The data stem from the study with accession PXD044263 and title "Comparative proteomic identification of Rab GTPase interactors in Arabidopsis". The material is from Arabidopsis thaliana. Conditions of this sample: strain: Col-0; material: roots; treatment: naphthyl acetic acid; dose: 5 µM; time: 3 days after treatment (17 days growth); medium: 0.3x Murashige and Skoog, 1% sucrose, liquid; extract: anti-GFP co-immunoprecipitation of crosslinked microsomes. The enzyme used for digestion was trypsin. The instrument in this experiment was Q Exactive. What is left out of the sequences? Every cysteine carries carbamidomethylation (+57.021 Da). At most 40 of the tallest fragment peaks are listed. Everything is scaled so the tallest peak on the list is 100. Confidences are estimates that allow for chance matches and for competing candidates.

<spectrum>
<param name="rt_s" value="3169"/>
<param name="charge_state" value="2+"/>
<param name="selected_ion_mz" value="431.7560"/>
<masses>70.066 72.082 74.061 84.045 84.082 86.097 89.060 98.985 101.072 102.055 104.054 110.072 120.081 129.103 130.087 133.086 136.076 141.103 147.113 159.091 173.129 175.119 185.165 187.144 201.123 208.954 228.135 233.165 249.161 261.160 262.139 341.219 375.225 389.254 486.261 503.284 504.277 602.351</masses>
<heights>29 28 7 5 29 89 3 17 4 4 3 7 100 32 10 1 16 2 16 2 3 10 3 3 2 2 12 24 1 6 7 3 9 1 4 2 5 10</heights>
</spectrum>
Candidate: FLVQLDK (very strong, 99%)
Formula: C41H67N9O11
Precursor mass error: +1.7 ppm
Intensity explained: 76%
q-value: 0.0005
Neutral mass: 861.497 Da
Fragment ions: 72.082: Imm-V, 84.045: Imm-Q-NH3, 84.082: Imm-K-NH3, 86.097: Imm-L/I, 101.072: Imm-Q, 120.081: Imm-F, 129.103: y1-H2O+, 130.087: y1-NH3+, 147.113: y1+, 228.135: int. VQ, 233.165: a2+, 261.160: b2+, 262.139: y2+, 341.219: int. LVQ, 375.225: y3+, 486.261: y4-NH3+, 503.284: y4+, 602.351: y5+